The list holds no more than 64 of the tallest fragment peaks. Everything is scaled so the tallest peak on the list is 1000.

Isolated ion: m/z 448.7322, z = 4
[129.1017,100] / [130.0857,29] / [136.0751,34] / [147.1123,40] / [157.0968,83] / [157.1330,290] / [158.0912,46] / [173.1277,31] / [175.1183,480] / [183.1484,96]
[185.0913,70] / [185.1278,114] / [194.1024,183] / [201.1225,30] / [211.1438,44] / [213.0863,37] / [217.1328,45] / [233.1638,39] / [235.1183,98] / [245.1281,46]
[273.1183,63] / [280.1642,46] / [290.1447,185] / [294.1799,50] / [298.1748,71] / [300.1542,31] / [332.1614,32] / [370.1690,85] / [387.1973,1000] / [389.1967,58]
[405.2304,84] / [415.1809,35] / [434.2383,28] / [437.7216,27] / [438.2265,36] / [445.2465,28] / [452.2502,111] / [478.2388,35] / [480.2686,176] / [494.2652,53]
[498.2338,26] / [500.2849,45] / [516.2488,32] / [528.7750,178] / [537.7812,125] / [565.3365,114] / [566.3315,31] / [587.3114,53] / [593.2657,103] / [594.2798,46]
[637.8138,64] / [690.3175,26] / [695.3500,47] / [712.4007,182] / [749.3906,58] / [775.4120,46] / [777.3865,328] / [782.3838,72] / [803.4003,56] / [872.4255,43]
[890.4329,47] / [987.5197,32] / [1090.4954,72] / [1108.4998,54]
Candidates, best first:
#1 ALDDKPHPISMSLPDR - 99%
Modifications: none | Theoretical neutral mass: 1790.8985 Da | Precursor mass error: +0.7 ppm | From protein: DUOX (MEDL_49122, A0A8S3TSJ0) | Neutral mass: 1790.900 Da | Stretches of unproven order: A1-L2, K5-H7
Ions assigned:
- 387.1973: y3
- 175.1183: y1
- 777.3865: b7
- 157.1330: a2
- 290.1447: y2
- 194.1024: y3 2+
- 528.7750: b10-H2O 2+
- 537.7812: b10 2+
- 185.1278: b2
- 235.1183: internal-PH
- 183.1484: internal-PI-CO
- 370.1690: y3-NH3
- 298.1748: internal-PIS
- 185.0913: internal-PD-CO
- 637.8138: b12-H2O 2+
- 273.1183: y2-NH3
- 389.1967: b7 2+
- 749.3906: a7
- 494.2652: b9 2+
- 587.3114: y5
- 158.0912: y1-NH3
- 280.1642: internal-PIS-H2O
- 500.2849: y4
- 211.1438: internal-PI
- 213.0863: internal-PD
- 415.1809: b4
- 478.2388: internal-DKPH
- 987.5197: b9
- 332.1614: internal-ISM
- 516.2488: internal-PISMS
- 173.1277: internal-IS-CO
- 300.1542: b3
- 201.1225: internal-IS
- 437.7216: b8 2+

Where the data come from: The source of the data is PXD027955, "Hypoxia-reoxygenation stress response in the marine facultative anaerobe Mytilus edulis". Taxon: Mytilus edulis. Recorded for this sample: material: digestive gland mitochondria; extract: phosphoprotein enrichment; treatment: normoxic control. Digest: trypsin. Analysis was carried out on Q Exactive.